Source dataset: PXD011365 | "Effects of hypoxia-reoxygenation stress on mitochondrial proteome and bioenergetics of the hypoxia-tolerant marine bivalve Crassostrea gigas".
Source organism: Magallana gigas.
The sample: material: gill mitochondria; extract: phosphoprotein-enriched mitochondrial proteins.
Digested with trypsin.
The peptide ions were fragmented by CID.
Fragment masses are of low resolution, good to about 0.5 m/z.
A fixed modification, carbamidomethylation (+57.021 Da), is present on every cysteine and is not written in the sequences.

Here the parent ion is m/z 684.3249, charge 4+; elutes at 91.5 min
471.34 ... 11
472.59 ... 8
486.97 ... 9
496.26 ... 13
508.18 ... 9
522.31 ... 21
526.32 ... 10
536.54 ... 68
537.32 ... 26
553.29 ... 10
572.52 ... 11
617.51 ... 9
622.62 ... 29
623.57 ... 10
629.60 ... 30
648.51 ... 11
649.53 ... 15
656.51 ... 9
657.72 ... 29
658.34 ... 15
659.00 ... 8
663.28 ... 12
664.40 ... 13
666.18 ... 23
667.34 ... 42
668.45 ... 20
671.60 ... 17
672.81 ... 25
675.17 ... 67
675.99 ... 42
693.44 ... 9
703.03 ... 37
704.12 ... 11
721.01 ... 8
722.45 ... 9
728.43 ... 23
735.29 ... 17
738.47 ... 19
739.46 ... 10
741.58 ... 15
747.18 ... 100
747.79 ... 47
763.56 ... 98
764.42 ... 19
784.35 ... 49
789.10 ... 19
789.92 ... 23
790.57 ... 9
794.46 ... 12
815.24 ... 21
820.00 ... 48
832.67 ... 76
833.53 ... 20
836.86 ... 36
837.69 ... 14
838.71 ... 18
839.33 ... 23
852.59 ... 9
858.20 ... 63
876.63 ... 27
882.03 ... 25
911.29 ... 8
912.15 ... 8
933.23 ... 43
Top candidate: YGFQGPNHAVSTACTTGLHAVGDAFR
Confidence in the match: 0.99
Calculated monoisotopic mass: 2733.2718 Da | Share of listed intensity explained: 19% | Measured neutral mass: 2733.270 Da | Order not fixed by the main ion series: Y1-Q4, P6-A9, C14-H19, V21-G22, D23-R26
Ions assigned:
m/z 496.26: b4+
m/z 508.18: y4+
m/z 536.54: b10++
m/z 553.29: b5+
m/z 664.40: y6+
m/z 703.03: y13++
m/z 735.29: y7+
m/z 738.47: y14++
m/z 789.10: y15++
m/z 832.67: y16++
m/z 882.03: y17++